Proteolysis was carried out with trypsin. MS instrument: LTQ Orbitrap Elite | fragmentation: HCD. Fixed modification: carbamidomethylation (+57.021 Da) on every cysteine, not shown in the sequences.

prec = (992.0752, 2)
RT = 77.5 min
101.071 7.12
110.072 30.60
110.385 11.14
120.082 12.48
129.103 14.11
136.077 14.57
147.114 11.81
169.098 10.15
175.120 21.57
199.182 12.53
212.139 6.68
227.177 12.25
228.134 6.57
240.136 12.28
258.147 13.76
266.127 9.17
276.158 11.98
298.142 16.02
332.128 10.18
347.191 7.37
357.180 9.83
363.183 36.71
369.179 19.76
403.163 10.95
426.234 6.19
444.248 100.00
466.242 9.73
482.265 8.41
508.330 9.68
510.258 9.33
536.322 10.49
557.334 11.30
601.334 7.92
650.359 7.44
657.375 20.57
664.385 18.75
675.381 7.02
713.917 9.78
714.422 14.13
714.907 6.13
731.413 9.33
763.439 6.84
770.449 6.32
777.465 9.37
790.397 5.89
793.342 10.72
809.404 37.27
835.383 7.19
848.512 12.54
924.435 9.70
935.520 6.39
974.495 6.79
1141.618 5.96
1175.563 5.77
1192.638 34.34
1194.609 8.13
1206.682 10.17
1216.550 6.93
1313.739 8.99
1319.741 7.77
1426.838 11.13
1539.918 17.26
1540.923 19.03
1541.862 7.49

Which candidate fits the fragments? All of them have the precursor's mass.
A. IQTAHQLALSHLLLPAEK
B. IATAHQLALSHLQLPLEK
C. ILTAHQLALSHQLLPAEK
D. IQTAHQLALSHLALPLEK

ILTAHQLALSHQLLPAEK, listed as C. b and y ions that find a matching peak: 12 for A, 3 for B, 17 for C and 5 for D.

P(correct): 99%
Peaks accounted for:
101.071  imm. Q
110.072  imm. H
129.103  y1-H2O
147.114  y1
169.098  internal PA
199.182  a2
227.177  b2
258.147  y2-H2O
266.127  internal HQ
276.158  y2
298.142  internal PAE
347.191  y3
426.234  y4-H2O
444.248  y4
466.242  internal LSHQ
508.330  a5
536.322  b5
557.334  y5
657.375  b12²⁺
664.385  b6
713.917  b13²⁺
714.422  b13²⁺ M+1
770.449  b14²⁺
777.465  b7
848.512  b8
1206.682  y11
1313.739  b12
1426.838  b13
1539.918  b14
1540.923  b14 M+1